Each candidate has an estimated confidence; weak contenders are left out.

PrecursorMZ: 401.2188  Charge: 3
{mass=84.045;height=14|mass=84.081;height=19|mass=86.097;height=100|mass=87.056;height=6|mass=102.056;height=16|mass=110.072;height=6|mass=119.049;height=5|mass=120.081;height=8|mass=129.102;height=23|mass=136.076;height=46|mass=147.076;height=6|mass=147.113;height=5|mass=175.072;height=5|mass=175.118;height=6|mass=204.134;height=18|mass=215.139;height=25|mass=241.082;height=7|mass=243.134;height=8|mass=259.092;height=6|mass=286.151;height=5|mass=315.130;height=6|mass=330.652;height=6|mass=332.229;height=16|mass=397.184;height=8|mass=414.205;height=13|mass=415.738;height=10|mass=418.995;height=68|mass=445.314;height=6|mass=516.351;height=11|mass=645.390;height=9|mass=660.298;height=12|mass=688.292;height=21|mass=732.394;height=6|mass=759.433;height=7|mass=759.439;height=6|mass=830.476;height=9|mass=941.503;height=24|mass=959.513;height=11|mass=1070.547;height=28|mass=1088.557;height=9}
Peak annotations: 147.113 -> y1 +K | 332.229 -> y2 +K(+57.02) | 445.314 -> y3 +L | 516.351 -> y4 +A | 645.390 -> y5 +E | 759.433 -> y6 +N | 830.476 -> y7 +A | 415.738 -> y7^2 | 959.513 -> y8 +E | 1088.557 -> y9 +E | 243.134 -> b2 +IE | 129.102 -> y1-H2O | 941.503 -> y8-H2O | 1070.547 -> y9-H2O | 215.139 -> a2 | 241.082 -> internal EE-H2O | 259.092 -> internal EE | 315.130 -> internal EAN | 84.045 -> immonium E-H2O | 84.081 -> immonium K-NH3 | 86.097 -> immonium L/I | 87.056 -> immonium N | 102.056 -> immonium E
ID: IEEANEALK(+57.02)K (moderate)
Observed mass: 1200.635 Da

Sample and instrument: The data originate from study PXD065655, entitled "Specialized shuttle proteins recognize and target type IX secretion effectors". Organism of origin: Flavobacterium johnsoniae. Sample conditions: strain: CJ1827 (streptomycin-resistant derivative of ATCC 17061); material: cell lysate; medium: Casitone Yeast Extract (CYE); extract: anti-GFP co-immunoprecipitation after DSSO cross-linking. The enzyme used for digestion was trypsin. Instrument for these spectra: Q Exactive Plus. These are deconvoluted peaks, so an ion of higher charge, the precursor included, can appear at its 1+ m/z.